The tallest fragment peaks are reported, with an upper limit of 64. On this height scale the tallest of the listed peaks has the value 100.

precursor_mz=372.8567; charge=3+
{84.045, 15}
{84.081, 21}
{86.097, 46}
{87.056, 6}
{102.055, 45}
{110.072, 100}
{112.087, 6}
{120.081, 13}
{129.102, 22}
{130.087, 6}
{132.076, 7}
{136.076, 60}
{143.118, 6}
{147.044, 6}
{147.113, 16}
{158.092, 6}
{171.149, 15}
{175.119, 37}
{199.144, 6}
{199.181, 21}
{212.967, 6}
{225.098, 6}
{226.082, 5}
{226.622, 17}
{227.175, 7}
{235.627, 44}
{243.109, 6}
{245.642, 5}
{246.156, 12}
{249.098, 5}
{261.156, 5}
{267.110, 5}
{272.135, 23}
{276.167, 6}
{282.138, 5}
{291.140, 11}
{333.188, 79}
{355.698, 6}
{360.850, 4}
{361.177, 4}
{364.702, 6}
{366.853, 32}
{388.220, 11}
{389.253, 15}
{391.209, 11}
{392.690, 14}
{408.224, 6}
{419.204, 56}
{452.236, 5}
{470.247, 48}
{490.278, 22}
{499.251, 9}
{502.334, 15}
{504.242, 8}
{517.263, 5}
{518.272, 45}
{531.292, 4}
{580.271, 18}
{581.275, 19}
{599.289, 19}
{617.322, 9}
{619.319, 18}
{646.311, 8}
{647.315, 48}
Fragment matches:
mz,ion
175.119,y1 +R
246.156,y2 +A
333.188,y3 +S
470.247,y4 +H
235.627,y4(2+)
599.289,y5 +E
272.135,b2 +RD
419.204,b3 +F
518.272,b4 +V
647.315,b5 +E
392.690,b6(2+) +H
158.092,y1-NH3
452.236,y4-H2O
226.622,y4-H2O(2+)
581.275,y5-H2O
291.140,y5-H2O(2+)
391.209,a3
490.278,a4
619.319,a5
366.853,precursor-H2O(3+)
225.098,internal-HS
249.098,internal-EH-H2O
267.110,internal-EH
84.045,imm. E-H2O
102.055,imm. E
110.072,imm. H
112.087,imm. R-NH3
120.081,imm. F
Best match: RDFVEHSAR - almost certain, 99%
PTMs: none | Calculated monoisotopic mass: 1115.5472 Da | Explained intensity: 65% | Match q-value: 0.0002 | Order taken from the database: R1-D2

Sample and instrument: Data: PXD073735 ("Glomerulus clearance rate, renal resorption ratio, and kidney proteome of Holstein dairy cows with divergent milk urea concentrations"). The sample analysed here came from Bos taurus. Conditions of this sample: strain: German Holstein; material: kidney cortex and medulla; medium: total mixed ration, 15% crude protein. Protein cleavage by trypsin. The mass spectrometer was Q Exactive HF.